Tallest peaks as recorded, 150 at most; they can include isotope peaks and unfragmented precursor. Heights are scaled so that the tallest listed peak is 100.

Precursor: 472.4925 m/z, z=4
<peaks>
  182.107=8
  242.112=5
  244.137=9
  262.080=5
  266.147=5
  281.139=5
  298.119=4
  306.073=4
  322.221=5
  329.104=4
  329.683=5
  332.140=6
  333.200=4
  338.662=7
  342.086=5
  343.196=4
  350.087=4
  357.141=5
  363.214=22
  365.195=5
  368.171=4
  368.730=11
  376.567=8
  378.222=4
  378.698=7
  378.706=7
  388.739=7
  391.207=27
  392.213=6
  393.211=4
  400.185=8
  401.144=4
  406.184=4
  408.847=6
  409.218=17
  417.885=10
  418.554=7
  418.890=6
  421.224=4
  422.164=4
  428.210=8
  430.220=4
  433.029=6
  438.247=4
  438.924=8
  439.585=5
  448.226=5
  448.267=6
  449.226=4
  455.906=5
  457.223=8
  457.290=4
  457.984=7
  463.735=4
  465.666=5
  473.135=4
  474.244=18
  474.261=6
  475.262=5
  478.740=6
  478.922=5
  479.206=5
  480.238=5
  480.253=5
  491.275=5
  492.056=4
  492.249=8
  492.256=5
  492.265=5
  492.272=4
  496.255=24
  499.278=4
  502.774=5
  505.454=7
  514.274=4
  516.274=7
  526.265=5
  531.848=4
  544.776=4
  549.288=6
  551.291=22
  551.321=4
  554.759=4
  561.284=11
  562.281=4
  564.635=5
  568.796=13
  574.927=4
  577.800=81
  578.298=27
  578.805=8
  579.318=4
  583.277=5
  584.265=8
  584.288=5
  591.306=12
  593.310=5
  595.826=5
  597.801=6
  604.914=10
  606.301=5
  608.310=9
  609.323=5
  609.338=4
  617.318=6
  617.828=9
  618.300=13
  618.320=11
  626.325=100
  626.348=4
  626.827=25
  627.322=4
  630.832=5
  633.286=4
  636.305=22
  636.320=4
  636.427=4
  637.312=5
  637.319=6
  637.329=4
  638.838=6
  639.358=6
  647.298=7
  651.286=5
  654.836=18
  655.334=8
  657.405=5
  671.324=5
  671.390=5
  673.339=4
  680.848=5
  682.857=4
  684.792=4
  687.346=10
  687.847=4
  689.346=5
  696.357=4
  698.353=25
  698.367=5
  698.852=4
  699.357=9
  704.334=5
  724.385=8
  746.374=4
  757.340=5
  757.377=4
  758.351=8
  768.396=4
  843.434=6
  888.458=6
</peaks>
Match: RSFTSGPGARISSSSFSR [0.99]
PTMs: none
Chemical formula: C79H127N27O27
Theoretical neutral mass: 1885.9395 Da
Error: +0.8 ppm
Matched intensity: 47%
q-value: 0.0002
Organism: Mus musculus
Neutral mass: 1885.941 Da
Labelled peaks: 626.325 = y12²⁺; 577.800 = y11²⁺; 578.298 = y11²⁺ M+1; 391.207 = b3; 698.353 = y14²⁺; 626.827 = y12²⁺ M+1; 496.255 = y4; 363.214 = a3; 636.305 = b6; 654.836 = y13²⁺; 474.244 = b4-H2O; 409.218 = y3; 618.300 = b6-H2O; 568.796 = y11-H2O²⁺; 561.284 = b5-H2O; 687.346 = b14-H2O²⁺; 417.885 = y12³⁺; 244.137 = b2; 608.310 = a6; 655.334 = y13²⁺ M+1; 578.805 = y11²⁺ M+2; 549.288 = y10²⁺; 617.318 = y12-H2O²⁺; 392.213 = b3 M+1; 281.139 = b5-H2O²⁺; 689.346 = y14-H2O²⁺; 242.112 = internal-SGP; 492.256 = b4; 583.277 = y5; 637.312 = b6 M+1; 609.323 = b12²⁺; 757.340 = y7; 696.357 = b14²⁺; 698.852 = y14²⁺ M+1; 687.847 = b14-H2O²⁺ M+1

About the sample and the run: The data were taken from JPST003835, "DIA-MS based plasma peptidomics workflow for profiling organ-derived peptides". Organism: Mus musculus. The peptides were analyzed without enzymatic digestion. The peptides were measured on timsTOF HT.